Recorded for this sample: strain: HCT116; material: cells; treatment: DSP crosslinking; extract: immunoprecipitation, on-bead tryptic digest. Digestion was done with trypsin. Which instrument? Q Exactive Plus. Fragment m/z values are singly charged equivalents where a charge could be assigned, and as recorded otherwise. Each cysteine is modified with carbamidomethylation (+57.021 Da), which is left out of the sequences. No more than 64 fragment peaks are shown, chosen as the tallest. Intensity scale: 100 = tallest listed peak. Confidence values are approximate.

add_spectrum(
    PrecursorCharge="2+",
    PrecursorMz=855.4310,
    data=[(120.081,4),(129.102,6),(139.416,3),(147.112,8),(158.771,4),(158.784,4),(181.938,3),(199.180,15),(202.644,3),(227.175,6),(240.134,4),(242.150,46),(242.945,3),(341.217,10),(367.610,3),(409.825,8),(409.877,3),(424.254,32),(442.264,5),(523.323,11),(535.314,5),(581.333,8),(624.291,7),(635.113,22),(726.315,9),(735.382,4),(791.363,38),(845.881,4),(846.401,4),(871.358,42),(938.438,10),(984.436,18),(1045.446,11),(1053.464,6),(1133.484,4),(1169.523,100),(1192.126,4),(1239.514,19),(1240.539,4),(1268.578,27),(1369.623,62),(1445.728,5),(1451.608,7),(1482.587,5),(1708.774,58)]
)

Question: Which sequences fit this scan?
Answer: GALVTVGQLSCYDQAK (confidence 99%)

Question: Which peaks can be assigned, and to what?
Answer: 1169.523 y10, 1369.623 y12, 242.150 b3, 871.358 y7, 424.254 b5-H2O, 1268.578 y11, 984.436 y8, 523.323 b6-H2O, 341.217 b4, 147.112 y1, 624.291 y5, 129.102 y1-H2O, 442.264 b5

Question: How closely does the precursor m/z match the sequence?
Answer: m/z (calc) = 855.4300; error = +1.2 ppm.

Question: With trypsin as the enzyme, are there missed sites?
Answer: None were missed.

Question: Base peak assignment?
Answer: m/z: 1169.523 | Ion: y10 | Description: the last 10 residues (GQLSCYDQAK), charge 1+